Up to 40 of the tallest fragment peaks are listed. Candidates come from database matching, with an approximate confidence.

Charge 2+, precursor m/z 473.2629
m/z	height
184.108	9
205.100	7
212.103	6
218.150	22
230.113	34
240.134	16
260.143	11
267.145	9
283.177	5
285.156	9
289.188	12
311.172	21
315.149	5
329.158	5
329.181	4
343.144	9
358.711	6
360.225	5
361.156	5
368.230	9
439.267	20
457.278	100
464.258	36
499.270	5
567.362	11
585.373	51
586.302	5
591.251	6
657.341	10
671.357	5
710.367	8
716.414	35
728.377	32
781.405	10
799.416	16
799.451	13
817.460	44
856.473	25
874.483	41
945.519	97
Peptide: AGTMKPAAAK
Estimated probability: 0.99
Modified residues: none | Formula: C40H72N12O12S | Precursor mass error: -0.1 ppm | Explained intensity: 87% | Bond coverage: 9 of 9 | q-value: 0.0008 | Measured neutral mass: 944.511 Da
Fragment annotation: y2 +AK = 218.150, y3 +A = 289.188, y4 +A = 360.225, y5 +P = 457.278, y6 +K = 585.373, y7 +M = 716.414, y7(2+) = 358.711, y8 +T = 817.460, y9 +G = 874.483, b3 +AGT = 230.113, b4 +M = 361.156, b6 +KP = 586.302, b7 +A = 657.341, b8 +A = 728.377, b9 +A = 799.416, y8-H2O = 799.451, y9-H2O = 856.473, b3-H2O = 212.103, b4-H2O = 343.144, b8-H2O = 710.367, b9-H2O = 781.405, prec-H2O(2+) = 464.258, prec = 945.519, internal PAA = 240.134, internal MK = 260.143, internal PAAA = 311.172, internal KPAA = 368.230

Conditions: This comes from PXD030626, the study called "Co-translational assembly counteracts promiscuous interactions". The origin of the sample is Saccharomyces cerevisiae. Proteins were proteolysed with trypsin. Data were collected on Orbitrap Fusion Lumos. Fragment m/z values are singly charged equivalents where a charge could be assigned, and as recorded otherwise.